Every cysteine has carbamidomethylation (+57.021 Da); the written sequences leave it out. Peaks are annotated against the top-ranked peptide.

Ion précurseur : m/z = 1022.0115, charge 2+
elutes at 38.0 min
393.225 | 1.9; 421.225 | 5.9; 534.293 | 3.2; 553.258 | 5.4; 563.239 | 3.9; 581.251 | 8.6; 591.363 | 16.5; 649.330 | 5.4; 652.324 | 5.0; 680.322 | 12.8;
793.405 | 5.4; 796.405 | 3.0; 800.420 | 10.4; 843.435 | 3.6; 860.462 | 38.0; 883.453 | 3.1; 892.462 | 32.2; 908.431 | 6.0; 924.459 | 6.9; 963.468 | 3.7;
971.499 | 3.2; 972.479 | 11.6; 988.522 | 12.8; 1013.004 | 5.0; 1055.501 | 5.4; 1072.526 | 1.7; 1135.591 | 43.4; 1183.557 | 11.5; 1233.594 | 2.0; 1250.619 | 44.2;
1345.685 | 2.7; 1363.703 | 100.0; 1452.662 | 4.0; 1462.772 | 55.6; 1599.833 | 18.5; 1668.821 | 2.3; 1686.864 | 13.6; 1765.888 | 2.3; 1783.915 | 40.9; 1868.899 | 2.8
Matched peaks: 553.26 (a5), 563.24 (b5-H2O), 581.25 (b5), 591.36 (y5), 649.33 (internal PSHVLD), 652.32 (a6), 680.32 (b6), 793.41 (b7), 800.42 (y14++), 843.44 (y8-NH3), 860.46 (y8), 883.45 (y16-H2O++), 892.46 (y16++), 908.43 (b8), 963.47 (y17-H2O++), 971.50 (y9-NH3), 972.48 (y17++), 988.52 (y9), 1013.00 (parent-H2O++), 1055.50 (b9), 1135.59 (y10), 1183.56 (b10), 1233.59 (y11-NH3), 1250.62 (y11), 1345.69 (y12-H2O), 1363.70 (y12), 1452.66 (b13), 1462.77 (y13), 1599.83 (y14), 1686.86 (y15), 1783.92 (y16), 1868.90 (b17)
Candidates: {"VCPSHVLDFQPGDAFVVR": "99%"}
Modified residues: only the fixed ones | Molecular formula: C92H139N25O26S | Calculated monoisotopic mass: 2042.0044 Da | Precursor mass error: +2.0 ppm | Backbone bonds with an ion: 12 of 17 | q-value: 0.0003 | Measured neutral mass: 2042.008 Da | Residues whose order the peaks leave open: P11-D13, A14-V17

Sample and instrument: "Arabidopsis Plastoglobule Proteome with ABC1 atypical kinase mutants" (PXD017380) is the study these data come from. Sample source (organism): Arabidopsis thaliana. Sample details: strain: Col-0; time: 2.5 weeks growth; medium: soil, 16 hour photoperiod. The peptides result from digestion with trypsin. Acquisition was done on Q Exactive.